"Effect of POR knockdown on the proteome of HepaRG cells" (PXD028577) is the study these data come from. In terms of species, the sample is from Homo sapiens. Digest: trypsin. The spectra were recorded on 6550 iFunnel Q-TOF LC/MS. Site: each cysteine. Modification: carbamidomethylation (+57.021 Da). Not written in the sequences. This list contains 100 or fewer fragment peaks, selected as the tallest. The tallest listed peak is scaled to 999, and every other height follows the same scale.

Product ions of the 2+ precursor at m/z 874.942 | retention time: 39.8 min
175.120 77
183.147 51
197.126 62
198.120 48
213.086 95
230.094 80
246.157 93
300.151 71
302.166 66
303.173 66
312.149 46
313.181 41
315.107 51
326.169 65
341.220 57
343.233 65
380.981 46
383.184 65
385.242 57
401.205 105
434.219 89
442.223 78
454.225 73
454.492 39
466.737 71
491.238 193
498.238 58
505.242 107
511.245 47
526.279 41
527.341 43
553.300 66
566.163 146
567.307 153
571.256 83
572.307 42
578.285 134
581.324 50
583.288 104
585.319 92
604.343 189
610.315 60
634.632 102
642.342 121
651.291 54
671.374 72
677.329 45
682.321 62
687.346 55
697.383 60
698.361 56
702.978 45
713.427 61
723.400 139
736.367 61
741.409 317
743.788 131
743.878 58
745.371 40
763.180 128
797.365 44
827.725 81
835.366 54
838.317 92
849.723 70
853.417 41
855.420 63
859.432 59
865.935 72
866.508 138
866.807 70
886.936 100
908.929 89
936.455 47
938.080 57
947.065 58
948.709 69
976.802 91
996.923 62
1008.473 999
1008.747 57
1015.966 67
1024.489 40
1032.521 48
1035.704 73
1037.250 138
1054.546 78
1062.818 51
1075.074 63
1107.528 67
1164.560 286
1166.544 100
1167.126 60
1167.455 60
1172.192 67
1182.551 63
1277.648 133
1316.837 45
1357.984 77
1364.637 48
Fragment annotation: y(1) = 175.120, y(2) = 246.157, internal AVET = 401.205, y(4) = 434.219, b(5)-H2O = 454.225, y(5) = 491.238, b(6)-H2O = 567.307, b(6) = 585.319, b(7) = 642.342, b(8)-H2O = 723.400, b(8) = 741.409, y(14)-H2O++ = 745.371, precursor-H2O++ = 865.935, y(9) = 1008.473, y(10) = 1107.528, y(11) = 1164.560, y(12) = 1277.648
Match: AAVETLGVPCFLGGMAR (almost certain, 99%)
Modifications: only the fixed ones
Cleavages seen: 8 of 16
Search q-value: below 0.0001
Protein's organism: Homo sapiens
Observed mass: 1747.869 Da
Order not shown by the fragments: A1-T5, P9-L12, G14-M15